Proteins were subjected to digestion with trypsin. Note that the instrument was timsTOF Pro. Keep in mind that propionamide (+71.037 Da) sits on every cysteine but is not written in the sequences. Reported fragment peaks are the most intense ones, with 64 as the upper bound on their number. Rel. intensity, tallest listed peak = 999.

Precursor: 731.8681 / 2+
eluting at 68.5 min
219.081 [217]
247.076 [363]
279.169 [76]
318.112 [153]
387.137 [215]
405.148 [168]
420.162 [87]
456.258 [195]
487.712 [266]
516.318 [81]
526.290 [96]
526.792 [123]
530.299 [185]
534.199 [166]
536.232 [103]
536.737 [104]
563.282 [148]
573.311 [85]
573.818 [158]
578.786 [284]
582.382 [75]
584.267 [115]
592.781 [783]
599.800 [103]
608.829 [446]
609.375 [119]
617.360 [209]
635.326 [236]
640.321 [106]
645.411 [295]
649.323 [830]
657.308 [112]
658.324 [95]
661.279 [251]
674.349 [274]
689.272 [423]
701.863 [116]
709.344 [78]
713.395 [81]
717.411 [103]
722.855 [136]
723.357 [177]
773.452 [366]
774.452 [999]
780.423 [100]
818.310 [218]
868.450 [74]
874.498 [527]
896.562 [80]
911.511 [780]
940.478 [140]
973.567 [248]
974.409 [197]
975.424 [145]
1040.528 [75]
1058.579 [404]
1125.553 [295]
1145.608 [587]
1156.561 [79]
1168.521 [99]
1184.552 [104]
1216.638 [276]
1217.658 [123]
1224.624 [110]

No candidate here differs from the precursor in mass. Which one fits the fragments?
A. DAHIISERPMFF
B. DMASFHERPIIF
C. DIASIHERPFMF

Option B. Series b and y, matched ions: 2 for A, 22 for B and 2 for C.

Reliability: 99%
Annotation:
279.169	y2+
645.411	y5+
774.452	y6+
911.511	y7+
456.258	y7++
1058.579	y8+
1145.608	y9+
573.311	y9++
1216.638	y10+
608.829	y10++
674.349	y11++
247.076	b2+
318.112	b3+
405.148	b4+
689.272	b6+
818.310	b7+
974.409	b8+
487.712	b8++
536.232	b9++
1184.552	b10+
592.781	b10++
649.323	b11++
387.137	b4-H2O+
534.199	b5-H2O+
584.267	b10-NH3++
640.321	b11-H2O++
219.081	a2+
661.279	a6+
1156.561	a10+
722.855	precursor-H2O++
723.357	precursor-NH3++
536.737	b9++ 13C